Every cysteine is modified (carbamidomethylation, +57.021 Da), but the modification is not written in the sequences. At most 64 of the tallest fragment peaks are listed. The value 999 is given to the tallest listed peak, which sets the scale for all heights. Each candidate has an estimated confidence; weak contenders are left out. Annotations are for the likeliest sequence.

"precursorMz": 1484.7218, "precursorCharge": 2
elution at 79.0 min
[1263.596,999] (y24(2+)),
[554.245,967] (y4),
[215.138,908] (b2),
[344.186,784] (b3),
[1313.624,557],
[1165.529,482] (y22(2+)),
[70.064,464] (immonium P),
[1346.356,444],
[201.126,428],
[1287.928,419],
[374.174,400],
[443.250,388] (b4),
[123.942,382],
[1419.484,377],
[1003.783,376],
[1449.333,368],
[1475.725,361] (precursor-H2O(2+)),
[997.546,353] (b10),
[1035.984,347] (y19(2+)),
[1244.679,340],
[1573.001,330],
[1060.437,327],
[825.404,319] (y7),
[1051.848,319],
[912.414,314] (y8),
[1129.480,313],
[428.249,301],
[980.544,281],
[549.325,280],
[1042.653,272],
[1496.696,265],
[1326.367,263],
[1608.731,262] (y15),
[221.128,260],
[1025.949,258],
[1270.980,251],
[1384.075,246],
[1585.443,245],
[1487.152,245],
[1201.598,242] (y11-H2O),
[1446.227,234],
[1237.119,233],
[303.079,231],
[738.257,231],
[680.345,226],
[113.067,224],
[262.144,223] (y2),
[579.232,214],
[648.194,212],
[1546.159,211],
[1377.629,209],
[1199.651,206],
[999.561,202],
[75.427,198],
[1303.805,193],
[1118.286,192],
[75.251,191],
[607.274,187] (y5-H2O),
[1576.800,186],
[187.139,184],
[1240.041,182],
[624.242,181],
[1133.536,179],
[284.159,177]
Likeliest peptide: TIEVPVGTTVTFDNTSSIGHSVTAYEDK, probable, 90%
PTMs: none
Molecular formula: C129H202N32O48
Error: -2.0 ppm
Cleavages seen: 11 of 27
Species: Haloferax mediterranei

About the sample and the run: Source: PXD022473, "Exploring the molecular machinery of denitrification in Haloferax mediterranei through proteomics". The sample originates from Haloferax mediterranei ATCC 33500. The study characterises the membrane proteome of the haloarchaeon Haloferax mediterranei grown anaerobically with nitrate (denitrifying conditions). Membranes were solubilised with Triton X-100 into micelles, which were enriched for denitrification enzymes by two anion-exchange chromatography steps, and the crude extract and eluates were analysed by LC-MS/MS. Proteolysis: trypsin. Fragmentation method: CID.